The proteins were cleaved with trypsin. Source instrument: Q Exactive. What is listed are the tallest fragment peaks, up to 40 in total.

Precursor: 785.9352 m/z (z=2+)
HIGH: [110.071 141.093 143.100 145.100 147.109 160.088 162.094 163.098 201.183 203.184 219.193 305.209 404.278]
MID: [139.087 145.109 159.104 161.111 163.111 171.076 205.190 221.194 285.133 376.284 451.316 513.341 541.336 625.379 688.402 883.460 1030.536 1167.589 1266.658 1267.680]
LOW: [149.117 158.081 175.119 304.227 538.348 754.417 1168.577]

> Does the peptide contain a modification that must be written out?
Modified: yes (an iTRAQ 8-plex tag on the N-terminus and an iTRAQ 8-plex tag on K8).

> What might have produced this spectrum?
(+304.21)-VHFEESSK(+304.21), 0.99

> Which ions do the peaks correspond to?
451.316 (y1+) | 538.348 (y2+) | 625.379 (y3+) | 754.417 (y4+) | 883.460 (y5+) | 1030.536 (y6+) | 1167.589 (y7+) | 404.278 (b1+) | 541.336 (b2+) | 688.402 (b3+) | 376.284 (a1+) | 513.341 (a2+) | 110.071 (imm(H)) | 305.209 (whole tag)

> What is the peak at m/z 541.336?
The peak at m/z 541.336 comes from b2+, that is, the first 2 residues (VH), charge 1+.